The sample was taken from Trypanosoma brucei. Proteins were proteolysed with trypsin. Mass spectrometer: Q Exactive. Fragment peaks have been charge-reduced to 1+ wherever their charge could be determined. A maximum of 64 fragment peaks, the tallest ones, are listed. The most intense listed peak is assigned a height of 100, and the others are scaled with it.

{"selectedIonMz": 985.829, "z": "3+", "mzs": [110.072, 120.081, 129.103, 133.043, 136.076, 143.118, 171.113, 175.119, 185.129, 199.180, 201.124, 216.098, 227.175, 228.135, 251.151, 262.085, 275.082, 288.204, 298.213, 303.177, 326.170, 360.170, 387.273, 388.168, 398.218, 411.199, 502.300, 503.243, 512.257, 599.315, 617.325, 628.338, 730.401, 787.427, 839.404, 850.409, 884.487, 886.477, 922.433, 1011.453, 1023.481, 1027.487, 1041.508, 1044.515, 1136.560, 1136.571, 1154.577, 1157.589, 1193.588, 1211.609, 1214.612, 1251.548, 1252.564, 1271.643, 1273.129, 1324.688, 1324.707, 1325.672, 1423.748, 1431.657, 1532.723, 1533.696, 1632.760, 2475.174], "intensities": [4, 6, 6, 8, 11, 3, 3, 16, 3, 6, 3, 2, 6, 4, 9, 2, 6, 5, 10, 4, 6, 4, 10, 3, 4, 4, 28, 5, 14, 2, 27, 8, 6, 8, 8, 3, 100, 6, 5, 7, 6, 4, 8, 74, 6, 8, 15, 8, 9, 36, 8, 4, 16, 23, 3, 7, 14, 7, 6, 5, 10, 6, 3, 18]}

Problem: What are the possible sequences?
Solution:
  IHFNPTETTIGIVTC(+57.02)GGIC(+57.02)PGLN(+0.98)DVIR | almost certain, 99%

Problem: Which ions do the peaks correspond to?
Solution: 110.072 -> Imm-H | 120.081 -> Imm-F | 133.043 -> Imm-C(cam) | 143.118 -> int. IG-CO | 171.113 -> int. IG | 175.119 -> y_1 | 201.124 -> int. VT | 228.135 -> int. GGI | 251.151 -> b_2 | 262.085 -> int. TC(+57.02) | 275.082 -> int. C(+57.02)GG | 288.204 -> y_2 | 387.273 -> y_3 | 398.218 -> b_3 | 411.199 -> b_7-H2O²⁺ | 502.300 -> y_4 | 512.257 -> b_4 | 599.315 -> y_5-H2O | 617.325 -> y_5 | 730.401 -> y_6 | 787.427 -> y_7 | 839.404 -> b_7 | 884.487 -> y_8 | 922.433 -> b_8-H2O | 1023.481 -> b_9-H2O | 1027.487 -> y_9-NH3 | 1041.508 -> b_9 | 1044.515 -> y_9 | 1136.571 -> b_10-H2O | 1154.577 -> b_10 | 1157.589 -> y_10 | 1193.588 -> b_11-H2O | 1211.609 -> b_11 | 1214.612 -> y_11 | 1271.643 -> y_12 | 1324.688 -> b_12 | 1423.748 -> b_13 | 1431.657 -> y_13 | 1532.723 -> y_14

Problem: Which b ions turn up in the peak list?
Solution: b2, b3, b4, b7, b9, b10, b11, b12 and b13.

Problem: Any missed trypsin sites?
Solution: There are none.